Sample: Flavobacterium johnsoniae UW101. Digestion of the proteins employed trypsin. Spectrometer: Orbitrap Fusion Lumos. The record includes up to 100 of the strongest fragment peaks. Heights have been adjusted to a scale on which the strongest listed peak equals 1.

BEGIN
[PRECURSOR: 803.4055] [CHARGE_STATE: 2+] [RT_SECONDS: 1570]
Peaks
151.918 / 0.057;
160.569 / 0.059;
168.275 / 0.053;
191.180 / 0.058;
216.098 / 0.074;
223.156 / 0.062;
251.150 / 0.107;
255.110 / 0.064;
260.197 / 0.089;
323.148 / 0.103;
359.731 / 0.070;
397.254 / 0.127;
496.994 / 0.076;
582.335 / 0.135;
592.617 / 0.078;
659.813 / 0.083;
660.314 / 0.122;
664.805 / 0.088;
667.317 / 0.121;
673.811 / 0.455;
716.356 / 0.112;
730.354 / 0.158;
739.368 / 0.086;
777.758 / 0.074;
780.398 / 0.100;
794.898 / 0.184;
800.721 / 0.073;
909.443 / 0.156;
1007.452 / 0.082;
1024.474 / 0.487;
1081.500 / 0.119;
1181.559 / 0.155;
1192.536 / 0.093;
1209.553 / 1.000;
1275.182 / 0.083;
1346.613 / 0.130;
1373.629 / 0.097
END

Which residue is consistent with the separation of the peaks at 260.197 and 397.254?
The residue mass of histidine (H) is 137.059, which matches the gap of 137.057.

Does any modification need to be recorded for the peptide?
Yes: deamidation on N8.

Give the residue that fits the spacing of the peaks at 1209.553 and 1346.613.
The residue matching the gap of 137.060 is histidine (H), residue mass 137.059.

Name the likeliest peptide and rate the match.
REYFALEN(+0.98)GQHLK [99%]

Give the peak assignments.
223.156 (internal-HL-CO); 251.150 (internal-HL); 260.197 (y(2)); 323.148 (internal-GQH); 397.254 (y(3)); 582.335 (y(5)); 664.805 (b(11)-H2O²⁺); 667.317 (b(5)); 673.811 (b(11)²⁺); 716.356 (y(12)-H2O²⁺); 730.354 (b(12)²⁺); 780.398 (b(6)); 794.898 (parent-NH3²⁺); 909.443 (b(7)); 1007.452 (b(8)-NH3); 1024.474 (b(8)); 1081.500 (b(9)); 1181.559 (a(10)); 1192.536 (b(10)-NH3); 1209.553 (b(10)); 1346.613 (b(11))

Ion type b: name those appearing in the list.
b5, b6, b7, b8, b9, b10, b11 and b12.

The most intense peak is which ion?
At m/z 1209.553: b(10), corresponding to the first 10 residues (REYFALENGQ), charge 1+.

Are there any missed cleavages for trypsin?
It contains 1, located after R1.